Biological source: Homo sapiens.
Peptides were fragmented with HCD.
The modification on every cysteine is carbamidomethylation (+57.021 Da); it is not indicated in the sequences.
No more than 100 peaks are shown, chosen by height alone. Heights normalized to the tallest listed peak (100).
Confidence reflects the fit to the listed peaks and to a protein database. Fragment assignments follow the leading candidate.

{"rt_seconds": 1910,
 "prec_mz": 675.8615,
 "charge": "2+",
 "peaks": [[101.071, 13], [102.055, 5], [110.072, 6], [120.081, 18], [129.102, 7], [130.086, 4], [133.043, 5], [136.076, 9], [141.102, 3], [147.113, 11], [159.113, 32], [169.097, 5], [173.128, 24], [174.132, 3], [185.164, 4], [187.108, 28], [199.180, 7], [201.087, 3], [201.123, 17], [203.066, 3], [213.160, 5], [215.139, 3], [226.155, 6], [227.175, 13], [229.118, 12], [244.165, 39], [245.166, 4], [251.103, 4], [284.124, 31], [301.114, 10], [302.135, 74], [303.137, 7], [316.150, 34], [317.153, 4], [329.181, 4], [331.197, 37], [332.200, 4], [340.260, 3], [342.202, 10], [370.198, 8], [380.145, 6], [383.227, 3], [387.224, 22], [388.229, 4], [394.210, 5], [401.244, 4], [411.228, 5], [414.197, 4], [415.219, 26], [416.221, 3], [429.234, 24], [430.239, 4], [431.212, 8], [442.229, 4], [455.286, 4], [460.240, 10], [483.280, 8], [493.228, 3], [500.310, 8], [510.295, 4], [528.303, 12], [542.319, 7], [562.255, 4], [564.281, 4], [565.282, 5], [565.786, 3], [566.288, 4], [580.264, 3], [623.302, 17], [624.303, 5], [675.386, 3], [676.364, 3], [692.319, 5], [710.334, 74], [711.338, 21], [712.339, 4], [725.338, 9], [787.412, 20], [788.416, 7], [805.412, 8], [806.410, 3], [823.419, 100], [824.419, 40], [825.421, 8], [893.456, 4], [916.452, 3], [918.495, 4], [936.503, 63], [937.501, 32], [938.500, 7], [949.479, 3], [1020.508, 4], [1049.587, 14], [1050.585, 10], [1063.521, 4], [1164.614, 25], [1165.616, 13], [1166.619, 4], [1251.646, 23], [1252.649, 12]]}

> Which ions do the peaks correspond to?
147.11 is y1; 244.17 is y2; 331.20 is y3; 460.24 is y4; 623.30 is y5; 710.33 is y6; 823.42 is y7; 936.50 is y8; 1049.59 is y9; 1164.61 is y10; 1251.65 is y11; 187.11 is b2; 302.14 is b3; 415.22 is b4; 528.30 is b5; 129.10 is y1-H2O; 130.09 is y1-NH3; 226.16 is y2-H2O; 442.23 is y4-H2O; 692.32 is y6-H2O; 805.41 is y7-H2O; 918.50 is y8-H2O; 169.10 is b2-H2O; 284.12 is b3-H2O; 510.30 is b5-H2O; 159.11 is a2; 387.22 is a4; 500.31 is a5; 173.13 is internal-LS-CO; 199.18 is internal-LL-CO; 201.12 is internal-LS; 203.07 is internal-SD; 227.18 is internal-LL; 229.12 is internal-DL; 251.10 is internal-SY; 316.15 is internal-SDL; 340.26 is internal-LLL; 342.20 is internal-DLL; 380.15 is internal-SYE; 429.23 is internal-SDLL; 455.29 is internal-DLLL; 493.23 is internal-LSYE; 102.06 is Imm-E; 136.08 is Imm-Y; 174.13 is internal-LS-CO isotope; 245.17 is y2 isotope; 303.14 is b3 isotope; 317.15 is internal-SDL isotope; 332.20 is y3 isotope; 388.23 is a4 isotope; 416.22 is b4 isotope; 430.24 is internal-SDLL isotope; 624.30 is y5 isotope; 711.34 is y6 isotope; 712.34 is y6 2nd isotope; 806.41 is y7-H2O isotope; 824.42 is y7 isotope; 825.42 is y7 2nd isotope; 937.50 is y8 isotope; 938.50 is y8 2nd isotope; 1050.59 is y9 isotope; 1165.62 is y10 isotope; 1166.62 is y10 2nd isotope; 1252.65 is y11 isotope

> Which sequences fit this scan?
VSDLLLSYESPK [0.99]

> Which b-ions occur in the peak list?
b2, b3, b4 and b5.

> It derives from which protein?
Tubulin-specific chaperone E (TBCE, Q15813), residues 486 to 497.

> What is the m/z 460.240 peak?
Identity of m/z 460.240: y4 - the last 4 residues (ESPK), charge 1+.